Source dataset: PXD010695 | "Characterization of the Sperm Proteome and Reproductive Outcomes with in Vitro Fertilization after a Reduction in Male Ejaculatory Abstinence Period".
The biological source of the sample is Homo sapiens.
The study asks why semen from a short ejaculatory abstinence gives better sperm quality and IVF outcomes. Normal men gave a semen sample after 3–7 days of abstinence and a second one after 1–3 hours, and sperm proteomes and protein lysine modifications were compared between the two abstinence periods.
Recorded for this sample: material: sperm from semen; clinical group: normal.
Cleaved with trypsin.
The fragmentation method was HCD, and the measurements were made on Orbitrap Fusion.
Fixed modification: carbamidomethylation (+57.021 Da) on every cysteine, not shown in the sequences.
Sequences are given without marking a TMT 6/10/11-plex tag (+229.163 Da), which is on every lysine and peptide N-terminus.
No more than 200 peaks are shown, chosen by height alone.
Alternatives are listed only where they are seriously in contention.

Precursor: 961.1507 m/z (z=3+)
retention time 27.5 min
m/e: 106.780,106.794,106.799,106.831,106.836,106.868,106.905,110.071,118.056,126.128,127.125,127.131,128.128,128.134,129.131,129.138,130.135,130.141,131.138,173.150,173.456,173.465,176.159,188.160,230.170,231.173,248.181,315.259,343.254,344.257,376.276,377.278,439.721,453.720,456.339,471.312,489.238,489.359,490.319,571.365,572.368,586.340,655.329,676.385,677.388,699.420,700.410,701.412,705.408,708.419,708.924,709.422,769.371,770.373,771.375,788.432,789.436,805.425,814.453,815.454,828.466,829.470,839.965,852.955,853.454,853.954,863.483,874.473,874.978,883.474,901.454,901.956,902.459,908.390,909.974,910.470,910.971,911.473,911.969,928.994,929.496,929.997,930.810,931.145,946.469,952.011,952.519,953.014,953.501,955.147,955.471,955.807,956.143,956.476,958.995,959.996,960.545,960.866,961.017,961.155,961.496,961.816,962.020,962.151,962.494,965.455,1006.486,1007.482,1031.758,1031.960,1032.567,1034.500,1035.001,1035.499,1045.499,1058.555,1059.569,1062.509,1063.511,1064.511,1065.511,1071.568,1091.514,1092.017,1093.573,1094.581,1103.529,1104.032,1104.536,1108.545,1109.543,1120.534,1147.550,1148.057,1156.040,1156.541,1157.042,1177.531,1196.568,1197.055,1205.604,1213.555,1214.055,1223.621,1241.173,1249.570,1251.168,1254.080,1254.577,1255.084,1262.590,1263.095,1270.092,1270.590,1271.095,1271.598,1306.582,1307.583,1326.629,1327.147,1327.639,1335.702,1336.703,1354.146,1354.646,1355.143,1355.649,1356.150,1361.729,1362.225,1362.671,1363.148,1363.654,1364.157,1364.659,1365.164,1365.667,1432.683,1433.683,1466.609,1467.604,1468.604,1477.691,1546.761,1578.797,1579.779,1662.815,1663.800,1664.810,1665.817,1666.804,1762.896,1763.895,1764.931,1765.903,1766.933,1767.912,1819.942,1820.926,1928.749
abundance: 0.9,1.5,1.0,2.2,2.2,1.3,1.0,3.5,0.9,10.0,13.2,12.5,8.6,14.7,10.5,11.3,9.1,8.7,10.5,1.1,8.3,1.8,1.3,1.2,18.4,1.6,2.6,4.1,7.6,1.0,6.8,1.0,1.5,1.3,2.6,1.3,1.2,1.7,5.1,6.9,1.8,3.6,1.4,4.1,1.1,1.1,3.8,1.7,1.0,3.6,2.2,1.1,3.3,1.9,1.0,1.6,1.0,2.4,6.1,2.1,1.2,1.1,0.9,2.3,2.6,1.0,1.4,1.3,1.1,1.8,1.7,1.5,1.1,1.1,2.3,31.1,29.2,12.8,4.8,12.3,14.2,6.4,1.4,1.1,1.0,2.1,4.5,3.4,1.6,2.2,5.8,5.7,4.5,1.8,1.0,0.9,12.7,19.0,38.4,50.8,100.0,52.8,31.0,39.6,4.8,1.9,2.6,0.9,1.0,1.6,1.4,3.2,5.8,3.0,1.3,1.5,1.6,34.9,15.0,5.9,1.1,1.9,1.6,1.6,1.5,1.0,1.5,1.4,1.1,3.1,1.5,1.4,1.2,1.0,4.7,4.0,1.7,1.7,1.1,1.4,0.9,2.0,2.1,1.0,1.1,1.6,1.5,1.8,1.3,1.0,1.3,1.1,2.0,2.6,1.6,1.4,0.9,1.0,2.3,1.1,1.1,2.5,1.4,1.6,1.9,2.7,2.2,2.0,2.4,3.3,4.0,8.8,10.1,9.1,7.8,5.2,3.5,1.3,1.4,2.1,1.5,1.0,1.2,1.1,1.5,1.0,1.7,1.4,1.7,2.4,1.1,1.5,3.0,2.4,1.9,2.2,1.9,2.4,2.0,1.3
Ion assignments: reporter ion (126.128), reporter ion (127.125), reporter ion (127.131), reporter ion (128.128), reporter ion (128.134), reporter ion (129.131), reporter ion (129.138), reporter ion (130.135), reporter ion (130.141), reporter ion (131.138), intact tag (230.170), intact tag 13C (231.173), a1 (315.259), b1 (343.254), b1 13C (344.257), y1 (376.276), y1 13C (377.278), b2 (456.339), y2 (490.319), b3 (571.365), b3 13C (572.368), y4 (676.385), y4 13C (677.388), b8-H2O++ (699.420), b4 (700.410), b4 13C (701.412), b8++ (708.419), b8++ 13C (708.924), b8++ 13C2 (709.422), b9++ (788.432), y5 (805.425), b5 (814.453), b5 13C (815.454), b10++ (852.955), b10++ 13C (853.454), b10++ 13C2 (853.954), b11++ (910.470), b11++ 13C (910.971), b11++ 13C2 (911.473), b11++ 13C3 (911.969), precursor-H2O+++ (955.147), precursor-NH3+++ (955.471), precursor-NH3+++ 13C (955.807), precursor-NH3+++ 13C2 (956.143), precursor-NH3+++ 13C3 (956.476), b12++ (958.995), precursor+++ (961.155), precursor+++ 13C (961.496), y6 (965.455), internal-PFKCED (1006.486), internal-PFKCED 13C (1007.482), y13++ (1034.500), y13++ 13C (1035.001), y13++ 13C2 (1035.499), y7 (1062.509), y7 13C (1063.511), y7 13C2 (1064.511), y7 13C3 (1065.511), y14++ (1091.514), y14++ 13C (1092.017), b14++ (1103.529), b14++ 13C (1104.032), b14++ 13C2 (1104.536), y15++ (1156.040), y15++ 13C (1156.541), y15++ 13C2 (1157.042), y8 (1177.531), b16++ (1196.568), y16++ (1213.555), y16++ 13C (1214.055), y17++ (1270.092), y17++ 13C (1270.590), y17++ 13C2 (1271.095), y17++ 13C3 (1271.598), y9 (1306.582), y9 13C (1307.583), y10 (1466.609), y10 13C (1467.604), y10 13C2 (1468.604), b11 (1819.942)
Candidates:
1. LLN[+0.9840]ENPFKCEDPCEGENK (prob. 99%)
Calculated mass: 2880.4242 Da
Precursor error: +2.1 ppm
Matched intensity: 56%
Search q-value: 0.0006
Observed mass: 2880.430 Da